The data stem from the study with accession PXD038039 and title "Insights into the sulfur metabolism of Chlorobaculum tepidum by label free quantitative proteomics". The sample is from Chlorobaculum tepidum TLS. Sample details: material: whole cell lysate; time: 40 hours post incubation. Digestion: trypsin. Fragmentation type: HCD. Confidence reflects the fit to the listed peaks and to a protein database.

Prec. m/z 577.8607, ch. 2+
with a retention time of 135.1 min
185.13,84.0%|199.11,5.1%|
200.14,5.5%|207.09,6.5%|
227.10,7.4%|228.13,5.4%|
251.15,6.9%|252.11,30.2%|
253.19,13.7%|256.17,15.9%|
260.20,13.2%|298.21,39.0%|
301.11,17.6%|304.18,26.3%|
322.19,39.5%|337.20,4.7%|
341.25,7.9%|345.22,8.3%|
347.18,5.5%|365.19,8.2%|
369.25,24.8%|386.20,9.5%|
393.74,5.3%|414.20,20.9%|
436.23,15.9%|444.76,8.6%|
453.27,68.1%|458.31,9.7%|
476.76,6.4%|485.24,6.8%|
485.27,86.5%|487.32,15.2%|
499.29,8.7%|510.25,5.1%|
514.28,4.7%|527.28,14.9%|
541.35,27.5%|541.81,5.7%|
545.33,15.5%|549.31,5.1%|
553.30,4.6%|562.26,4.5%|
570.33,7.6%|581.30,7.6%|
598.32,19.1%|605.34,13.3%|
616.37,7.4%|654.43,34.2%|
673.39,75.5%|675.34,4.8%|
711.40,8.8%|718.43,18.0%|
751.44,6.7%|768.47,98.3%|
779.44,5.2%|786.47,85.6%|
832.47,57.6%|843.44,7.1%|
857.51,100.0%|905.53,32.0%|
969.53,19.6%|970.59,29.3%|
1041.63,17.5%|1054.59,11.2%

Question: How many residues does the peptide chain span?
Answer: Residue count: 11.

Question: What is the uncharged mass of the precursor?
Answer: Computed: 1153.707 Da. Method: (m/z − 1.00728) × 2.

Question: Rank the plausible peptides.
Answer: LAIALGENIIK
How sure: high, 99%
Runners-up: none

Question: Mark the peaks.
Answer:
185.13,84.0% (b2)|199.11,5.1% (?)|
200.14,5.5% (internal-NI-CO)|207.09,6.5% (?)|
227.10,7.4% (?)|228.13,5.4% (internal-NI)|
251.15,6.9% (?)|252.11,30.2% (?)|
253.19,13.7% (?)|256.17,15.9% (internal-AIA)|
260.20,13.2% (y2)|298.21,39.0% (b3)|
301.11,17.6% (internal-GEN)|304.18,26.3% (?)|
322.19,39.5% (?)|337.20,4.7% (y6^2)|
341.25,7.9% (a4)|345.22,8.3% (?)|
347.18,5.5% (?)|365.19,8.2% (?)|
369.25,24.8% (b4)|386.20,9.5% (?)|
393.74,5.3% (y7^2)|414.20,20.9% (internal-LGEN)|
436.23,15.9% (?)|444.76,8.6% (?)|
453.27,68.1% (?)|458.31,9.7% (?)|
476.76,6.4% (?)|485.24,6.8% (?)|
485.27,86.5% (?)|487.32,15.2% (y4)|
499.29,8.7% (?)|510.25,5.1% (?)|
514.28,4.7% (?)|527.28,14.9% (?)|
541.35,27.5% (?)|541.81,5.7% (?)|
545.33,15.5% (?)|549.31,5.1% (?)|
553.30,4.6% (?)|562.26,4.5% (?)|
570.33,7.6% (?)|581.30,7.6% (?)|
598.32,19.1% (?)|605.34,13.3% (?)|
616.37,7.4% (y5)|654.43,34.2% (?)|
673.39,75.5% (y6)|675.34,4.8% (?)|
711.40,8.8% (?)|718.43,18.0% (?)|
751.44,6.7% (?)|768.47,98.3% (?)|
779.44,5.2% (?)|786.47,85.6% (y7)|
832.47,57.6% (?)|843.44,7.1% (?)|
857.51,100.0% (y8)|905.53,32.0% (?)|
969.53,19.6% (?)|970.59,29.3% (y9)|
1041.63,17.5% (y10)|1054.59,11.2% (?)

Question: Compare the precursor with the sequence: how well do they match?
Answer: m/z calculated: 577.8608. Resulting error: -0.2 ppm.

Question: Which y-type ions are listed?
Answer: y2, y4, y5, y6, y7, y8, y9 and y10.